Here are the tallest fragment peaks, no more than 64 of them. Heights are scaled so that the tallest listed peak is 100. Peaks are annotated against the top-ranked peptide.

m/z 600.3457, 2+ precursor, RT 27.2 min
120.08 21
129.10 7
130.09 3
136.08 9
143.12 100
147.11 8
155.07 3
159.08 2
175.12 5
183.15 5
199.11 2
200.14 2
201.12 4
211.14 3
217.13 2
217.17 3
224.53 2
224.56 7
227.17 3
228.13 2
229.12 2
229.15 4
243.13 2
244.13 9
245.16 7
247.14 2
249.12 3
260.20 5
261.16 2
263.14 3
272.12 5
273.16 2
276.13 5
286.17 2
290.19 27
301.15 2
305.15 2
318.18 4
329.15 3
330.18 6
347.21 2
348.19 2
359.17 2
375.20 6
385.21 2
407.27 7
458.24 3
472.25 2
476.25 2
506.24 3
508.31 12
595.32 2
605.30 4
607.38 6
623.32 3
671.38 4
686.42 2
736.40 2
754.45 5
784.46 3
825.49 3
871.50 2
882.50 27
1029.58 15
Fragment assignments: y(1) +K at 147.11, y(2) +L at 260.20, y(3) +F at 407.27, y(4) +T at 508.31, y(5) +V at 607.38, y(6) +F at 754.45, y(7) +A at 825.49, y(8) +G at 882.50, y(9) +F at 1029.58, b(2) +(+57.02)-IF at 318.18, b(3) +G at 375.20, y(1)-H2O at 129.10, y(1)-NH3 at 130.09, a(1) at 143.12, a(2) at 290.19, a(3) at 347.21, VT internal at 201.12, FV internal at 247.14, TF internal at 249.12, FL internal at 261.16, FGA internal at 276.13, FVT internal at 348.19, immonium F at 120.08
Candidates, best first: {"(+57.02)-IFGAFVTFLK": "85%", "none of these": "15%"}
Mods: carbamidomethylation on the N-terminus
Chemical formula: C61H90N12O13
Monoisotopic mass: 1198.6750 Da
Bonds covered: 9 of 9
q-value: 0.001
Neutral mass: 1198.677 Da
Order not shown by the fragments: none

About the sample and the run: The sample analysed here came from Arabidopsis thaliana. Experimental condition: material: anthers; time: flower stage 12-15; extract: immunoprecipitate. The protease here was trypsin. Data were collected with HCD fragmentation on LTQ.